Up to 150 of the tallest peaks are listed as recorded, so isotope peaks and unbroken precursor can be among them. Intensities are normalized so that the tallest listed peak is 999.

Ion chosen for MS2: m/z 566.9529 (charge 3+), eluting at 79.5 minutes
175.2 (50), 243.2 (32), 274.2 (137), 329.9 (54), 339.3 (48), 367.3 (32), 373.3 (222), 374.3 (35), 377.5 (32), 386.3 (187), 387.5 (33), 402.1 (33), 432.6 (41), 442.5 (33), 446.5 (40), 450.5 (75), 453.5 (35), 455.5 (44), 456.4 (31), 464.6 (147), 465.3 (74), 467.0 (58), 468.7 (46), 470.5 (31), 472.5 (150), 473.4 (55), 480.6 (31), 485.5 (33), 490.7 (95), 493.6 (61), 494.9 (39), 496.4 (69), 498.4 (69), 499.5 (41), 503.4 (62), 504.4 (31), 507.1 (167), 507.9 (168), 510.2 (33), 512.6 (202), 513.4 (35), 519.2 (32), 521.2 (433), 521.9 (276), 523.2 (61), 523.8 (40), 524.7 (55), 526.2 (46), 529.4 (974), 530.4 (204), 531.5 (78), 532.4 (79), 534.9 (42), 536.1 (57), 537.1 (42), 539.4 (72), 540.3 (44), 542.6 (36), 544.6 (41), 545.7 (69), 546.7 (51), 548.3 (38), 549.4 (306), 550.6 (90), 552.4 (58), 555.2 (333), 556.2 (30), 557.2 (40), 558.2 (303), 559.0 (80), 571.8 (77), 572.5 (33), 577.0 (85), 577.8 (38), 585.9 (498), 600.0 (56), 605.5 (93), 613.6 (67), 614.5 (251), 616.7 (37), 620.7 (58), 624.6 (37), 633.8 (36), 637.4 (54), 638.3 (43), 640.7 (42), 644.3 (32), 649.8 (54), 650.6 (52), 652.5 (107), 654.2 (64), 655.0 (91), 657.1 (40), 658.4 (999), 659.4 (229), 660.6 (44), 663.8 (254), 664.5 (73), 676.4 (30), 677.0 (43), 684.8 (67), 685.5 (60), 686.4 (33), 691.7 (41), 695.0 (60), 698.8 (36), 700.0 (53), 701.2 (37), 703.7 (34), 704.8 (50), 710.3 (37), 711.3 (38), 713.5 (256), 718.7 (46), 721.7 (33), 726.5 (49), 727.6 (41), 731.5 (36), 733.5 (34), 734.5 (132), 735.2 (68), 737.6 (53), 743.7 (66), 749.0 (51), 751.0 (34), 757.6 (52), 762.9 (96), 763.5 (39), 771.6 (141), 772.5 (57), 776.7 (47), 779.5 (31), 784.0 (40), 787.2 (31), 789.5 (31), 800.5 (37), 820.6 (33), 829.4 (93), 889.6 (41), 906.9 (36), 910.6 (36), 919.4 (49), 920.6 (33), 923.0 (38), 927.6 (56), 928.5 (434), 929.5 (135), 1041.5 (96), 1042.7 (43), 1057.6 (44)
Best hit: GQFHEN[+0.9840]DVIEGVVVR
Chance of being right: 90%
Could also be: GQ[+0.9840]FHENDVIEGVVVR - 5%
Mods: deamidation on N6
Formula: C74H115N21O25
Calculated monoisotopic mass: 1697.8373 Da
Intensity explained: 47%
Taxon: Staphylococcus aureus
Fragment ions (first sequence): 175.2 y1+; 274.2 y2+; 373.3 y3+; 374.3 y3+ isotope; 386.3 y7++; 464.6 b8++; 472.5 y4+; 473.4 y4+ isotope; 521.2 b9++; 529.4 y5+; 530.4 y5+ isotope; 577.0 b10-H2O++; 585.9 b10++; 605.5 b11-H2O++; 614.5 b11++; 655.0 b12-H2O++; 658.4 y6+; 659.4 y6+ isotope; 663.8 b12++; 713.5 b13++; 762.9 b14++; 771.6 y7+; 772.5 y7+ isotope; 829.4 b7+; 928.5 b8+; 929.5 b8+ isotope; 1041.5 b9+; 1042.7 b9+ isotope

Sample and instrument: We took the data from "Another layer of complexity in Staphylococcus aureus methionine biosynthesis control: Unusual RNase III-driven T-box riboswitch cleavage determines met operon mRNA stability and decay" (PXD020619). Material from Staphylococcus aureus subsp. aureus str. Newman was analysed. The protein sample was treated with trypsin for digestion. Fragmented using CID. Expect fragment mass errors of up to 0.5 m/z.